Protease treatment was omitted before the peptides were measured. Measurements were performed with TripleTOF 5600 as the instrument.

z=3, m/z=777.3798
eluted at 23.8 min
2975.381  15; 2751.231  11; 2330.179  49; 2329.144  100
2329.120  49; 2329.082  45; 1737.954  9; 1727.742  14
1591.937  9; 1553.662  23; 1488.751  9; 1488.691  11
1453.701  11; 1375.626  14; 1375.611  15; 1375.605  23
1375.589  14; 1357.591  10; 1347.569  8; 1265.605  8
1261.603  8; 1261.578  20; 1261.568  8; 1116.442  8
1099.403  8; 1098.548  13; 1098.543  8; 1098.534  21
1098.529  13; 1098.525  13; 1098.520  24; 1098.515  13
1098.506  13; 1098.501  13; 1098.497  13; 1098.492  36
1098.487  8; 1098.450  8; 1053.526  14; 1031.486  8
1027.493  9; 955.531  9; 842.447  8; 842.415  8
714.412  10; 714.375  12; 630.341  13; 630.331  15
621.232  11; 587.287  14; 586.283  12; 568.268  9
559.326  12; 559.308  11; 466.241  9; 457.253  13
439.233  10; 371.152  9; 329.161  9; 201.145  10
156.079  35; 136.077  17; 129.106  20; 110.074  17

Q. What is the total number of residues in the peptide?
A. Residue count: 20.

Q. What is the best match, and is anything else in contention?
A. [Gln->pyro-Glu]-QLEDGRTLSDYNIQKESTLH
Chance of being right: 99%
Alternatives: none

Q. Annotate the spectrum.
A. immonium H 110.074, immonium Y 136.077, y1 156.079, internal DGR 329.161, y4-H2O 439.233, y5-H2O 568.268, y5 586.283, y6 714.375, y7 842.447, y8 955.531, b18(2+) 1031.486, y18(2+) 1053.526, b10 1098.506, b11 1261.568, b12-H2O 1357.591, b12 1375.611, b13 1488.691